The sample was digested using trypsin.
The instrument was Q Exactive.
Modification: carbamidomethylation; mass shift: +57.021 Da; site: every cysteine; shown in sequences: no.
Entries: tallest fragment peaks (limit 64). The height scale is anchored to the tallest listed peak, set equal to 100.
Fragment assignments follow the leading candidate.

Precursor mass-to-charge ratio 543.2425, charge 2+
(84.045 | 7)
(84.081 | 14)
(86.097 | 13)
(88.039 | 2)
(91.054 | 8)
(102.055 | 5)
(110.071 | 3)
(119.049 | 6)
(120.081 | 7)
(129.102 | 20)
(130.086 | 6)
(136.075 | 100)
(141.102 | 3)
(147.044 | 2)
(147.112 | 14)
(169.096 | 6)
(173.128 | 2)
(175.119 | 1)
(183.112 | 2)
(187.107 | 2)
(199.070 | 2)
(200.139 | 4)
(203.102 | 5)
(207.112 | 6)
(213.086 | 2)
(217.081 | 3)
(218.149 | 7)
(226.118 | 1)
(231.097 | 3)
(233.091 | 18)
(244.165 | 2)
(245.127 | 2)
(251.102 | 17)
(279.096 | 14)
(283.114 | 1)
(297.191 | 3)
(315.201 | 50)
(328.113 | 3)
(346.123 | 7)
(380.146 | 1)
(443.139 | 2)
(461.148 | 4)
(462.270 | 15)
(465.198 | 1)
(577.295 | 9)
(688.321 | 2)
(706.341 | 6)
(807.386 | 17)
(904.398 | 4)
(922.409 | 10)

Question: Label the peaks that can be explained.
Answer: {"immonium E-H2O": 84.045, "immonium K-NH3": 84.081, "immonium D": 88.039, "immonium E": 102.055, "immonium F": 120.081, "y1-H2O": 129.102, "y1-NH3": 130.086, "immonium Y": 136.075, "internal-PA-CO": 141.102, "y1": 147.112, "internal-PA": 169.096, "internal-DT-H2O": 199.070, "y2-H2O": 200.139, "internal-TE-CO": 203.102, "internal-TE-H2O": 213.086, "internal-DT": 217.081, "y2": 218.149, "internal-TE": 231.097, "internal-FP": 245.127, "a2": 251.102, "b2": 279.096, "y3-H2O": 297.191, "y3": 315.201, "internal-DTE-H2O": 328.113, "internal-DTE": 346.123, "b3": 380.146, "internal-DTED": 461.148, "y4": 462.270, "y5": 577.295, "y6-H2O": 688.321, "y6": 706.341, "y7": 807.386, "y8-H2O": 904.398, "y8": 922.409}

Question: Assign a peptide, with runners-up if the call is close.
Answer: YDTEDFPAK [almost certain, 99%]

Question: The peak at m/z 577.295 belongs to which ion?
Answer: The signal at m/z 577.295 is annotated y5: the last 5 residues (DFPAK), charge 1+.

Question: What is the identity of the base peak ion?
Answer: m/z 136.075 = immonium Y; the immonium ion of tyrosine.

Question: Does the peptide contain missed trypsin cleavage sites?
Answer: None present.

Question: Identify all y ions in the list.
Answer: y1, y2, y3, y4, y5, y6, y7 and y8.